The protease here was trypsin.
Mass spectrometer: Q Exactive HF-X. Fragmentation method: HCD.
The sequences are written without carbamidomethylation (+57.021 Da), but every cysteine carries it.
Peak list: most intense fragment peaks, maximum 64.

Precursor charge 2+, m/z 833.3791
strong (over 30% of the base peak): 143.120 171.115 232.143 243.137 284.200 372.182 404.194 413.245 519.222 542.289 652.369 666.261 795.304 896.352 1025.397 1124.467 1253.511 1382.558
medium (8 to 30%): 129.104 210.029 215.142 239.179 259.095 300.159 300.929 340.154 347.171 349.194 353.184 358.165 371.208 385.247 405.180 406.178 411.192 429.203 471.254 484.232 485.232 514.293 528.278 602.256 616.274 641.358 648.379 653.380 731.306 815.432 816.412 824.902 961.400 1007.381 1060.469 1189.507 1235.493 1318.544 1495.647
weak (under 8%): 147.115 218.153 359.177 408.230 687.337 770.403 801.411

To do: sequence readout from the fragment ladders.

Precursor m/z 833.3791 at 2+ works out to 1664.744 Da neutral mass.

The y series is read from the C-terminus and starts from water plus a proton (19.018):
y2 232.143: +213.125 = a gap consistent with G + R, or N + V
y3 347.171: +115.028 = D
y4 404.194: +57.023 = G
y5 519.222: +115.028 = a mass that would fit D
y6 666.261: +147.039 = M(+15.99)
y7 795.304: +129.043 = E
y8 896.352: +101.048 = T
y9 1025.397: +129.045 = E
y10 1124.467: +99.070 = V
y11 1253.511: +129.044 = E
y12 1382.558: +129.047 = E
y13 1495.647: +113.089 = L/I
From the last y ion to the intact peptide (MH+): 170.10 = a gap consistent with A + V, or G + L/I

Take a proton (1.007) as the start and read the b series from the N-terminus:
b2 171.115: +170.108 = a gap consistent with A + V, or G + L/I
b3 284.200: +113.085 = L/I
b4 413.245: +129.045 = E
b5 542.289: +129.044 = E
b6 641.358: +99.069 = V
b7 770.403: +129.045 = E

What the steps support is {170.108}LEEVETEM[+15.9949]{115.028}GD{213.125}; they leave the rest open. Each L may be isoleucine.

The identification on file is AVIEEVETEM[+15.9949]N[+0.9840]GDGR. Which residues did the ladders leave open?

- AV: calculated 170.106, observed 170.108
- N[+0.9840]: calculated 115.027, observed 115.028
- GR: calculated 213.123, observed 213.125
Whole peptide: calculated 1664.720 Da, measured 1664.744.

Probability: 98%
Assigned peaks: 143.120 = a2 | 171.115 = b2 | 215.142 = internal IE-CO | 232.143 = y2 | 243.137 = internal IE | 259.095 = internal EE | 284.200 = b3 | 340.154 = internal EEV-H2O | 347.171 = y3 | 358.165 = internal EEV | 372.182 = internal IEE | 385.247 = a4 | 404.194 = y4 | 413.245 = b4 | 471.254 = internal VIEE | 514.293 = a5 | 519.222 = y5 | 542.289 = b5 | 602.256 = y6-CH4SO | 641.358 = b6 | 666.261 = y6 | 731.306 = y7-CH4SO | 770.403 = b7 | 795.304 = y7 | 896.352 = y8 | 961.400 = y9-CH4SO | 1007.381 = y9-H2O | 1025.397 = y9 | 1060.469 = y10-CH4SO | 1124.467 = y10 | 1189.507 = y11-CH4SO | 1235.493 = y11-H2O | 1253.511 = y11 | 1382.558 = y12 | 1495.647 = y13